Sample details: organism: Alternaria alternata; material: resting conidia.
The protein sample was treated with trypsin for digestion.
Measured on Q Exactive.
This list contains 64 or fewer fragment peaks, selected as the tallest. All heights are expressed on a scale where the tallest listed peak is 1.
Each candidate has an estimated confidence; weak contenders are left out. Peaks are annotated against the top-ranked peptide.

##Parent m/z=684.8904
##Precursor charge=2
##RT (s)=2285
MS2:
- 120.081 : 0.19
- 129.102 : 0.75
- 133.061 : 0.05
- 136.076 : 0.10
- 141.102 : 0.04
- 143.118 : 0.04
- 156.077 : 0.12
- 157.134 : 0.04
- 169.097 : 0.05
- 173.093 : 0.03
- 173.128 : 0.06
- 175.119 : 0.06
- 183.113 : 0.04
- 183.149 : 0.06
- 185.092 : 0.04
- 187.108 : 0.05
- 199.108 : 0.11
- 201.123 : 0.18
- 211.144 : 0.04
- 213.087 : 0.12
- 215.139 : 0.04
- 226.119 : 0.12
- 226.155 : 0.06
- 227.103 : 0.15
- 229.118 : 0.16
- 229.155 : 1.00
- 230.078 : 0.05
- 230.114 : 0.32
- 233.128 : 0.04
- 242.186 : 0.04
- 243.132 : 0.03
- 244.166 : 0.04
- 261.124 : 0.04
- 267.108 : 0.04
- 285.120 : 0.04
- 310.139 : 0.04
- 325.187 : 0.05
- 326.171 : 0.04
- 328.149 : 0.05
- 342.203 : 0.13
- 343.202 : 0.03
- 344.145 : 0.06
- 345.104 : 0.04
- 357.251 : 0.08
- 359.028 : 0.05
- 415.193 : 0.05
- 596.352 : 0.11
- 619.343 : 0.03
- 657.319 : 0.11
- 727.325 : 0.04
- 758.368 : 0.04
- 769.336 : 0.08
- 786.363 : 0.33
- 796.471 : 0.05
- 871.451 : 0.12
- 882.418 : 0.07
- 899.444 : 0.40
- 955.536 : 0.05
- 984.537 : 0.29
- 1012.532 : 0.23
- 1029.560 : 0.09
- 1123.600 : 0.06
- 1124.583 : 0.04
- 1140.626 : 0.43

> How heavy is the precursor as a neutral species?
The value is 1367.766 Da, the product of (m/z − 1.00728) and 2.

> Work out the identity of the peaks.
ion	m/z
y(2)	229.155
y(3)	357.251
b(3)	415.193
b(5)	657.319
b(6)	786.363
b(7)	899.444
b(8)	1012.532
b(9)	1140.626
b(10)^2+	619.343
y(2)-H2O	211.144
b(6)-NH3	769.336
b(7)-NH3	882.418
b(9)-NH3	1123.600
a(6)	758.368
a(7)	871.451
a(8)	984.537

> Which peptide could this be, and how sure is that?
{"REELEELIKPL": "99%"}

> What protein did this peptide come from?
Heat shock protein 70 (CC77DRAFT_1041439, A0A177DHZ7, Alternaria alternata), residues 301 to 311; the same sequence is also encoded elsewhere (other genes: 1).

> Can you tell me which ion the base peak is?
m/z 229.155: y(2), the last 2 residues (PL), charge 1+.